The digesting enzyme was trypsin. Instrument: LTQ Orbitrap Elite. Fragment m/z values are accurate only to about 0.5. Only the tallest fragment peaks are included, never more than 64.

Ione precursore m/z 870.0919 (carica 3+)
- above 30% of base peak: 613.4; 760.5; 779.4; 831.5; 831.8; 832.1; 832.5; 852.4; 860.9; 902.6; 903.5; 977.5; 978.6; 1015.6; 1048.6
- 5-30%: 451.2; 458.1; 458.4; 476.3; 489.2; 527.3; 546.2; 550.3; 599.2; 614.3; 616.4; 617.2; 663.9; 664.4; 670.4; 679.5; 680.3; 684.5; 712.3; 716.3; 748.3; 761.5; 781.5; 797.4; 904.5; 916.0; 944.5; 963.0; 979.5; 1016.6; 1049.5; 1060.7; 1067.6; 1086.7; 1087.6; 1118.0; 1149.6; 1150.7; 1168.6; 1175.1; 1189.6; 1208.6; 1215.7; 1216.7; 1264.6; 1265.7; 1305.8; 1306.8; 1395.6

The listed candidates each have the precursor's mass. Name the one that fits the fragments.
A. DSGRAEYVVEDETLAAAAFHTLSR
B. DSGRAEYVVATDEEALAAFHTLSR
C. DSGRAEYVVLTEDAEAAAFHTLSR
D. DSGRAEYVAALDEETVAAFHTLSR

Answer: B, DSGRAEYVVATDEEALAAFHTLSR. Ion types: b and y; matched: 11 for A, 18 for B, 12 for C and 9 for D.

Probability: 99%
Peak labels: 476.3 y4, 613.4 y5 +H, 760.5 y6 +F, 831.5 y7 +A, 902.6 y8 +A, 1015.6 y9 +L, 1086.7 y10 +A, 1215.7 y11 +E, 1175.1 y21++, 831.8 y23+++ +SG, 616.4 b6, 779.4 b7 +Y, 977.5 b9 +VV, 489.2 b9++, 1048.6 b10 +A, 1149.6 b11 +T, 1264.6 b12 +D, 797.4 b15++ +EEA, 1208.6 b23-H2O++, 614.3 y5 iso1, 761.5 y6 iso1, 903.5 y8 iso1, 978.6 b9 iso1, 1016.6 y9 iso1, 1049.5 b10 iso1, 1150.7 b11 iso1, 1216.7 y11 iso1, 1265.7 b12 iso1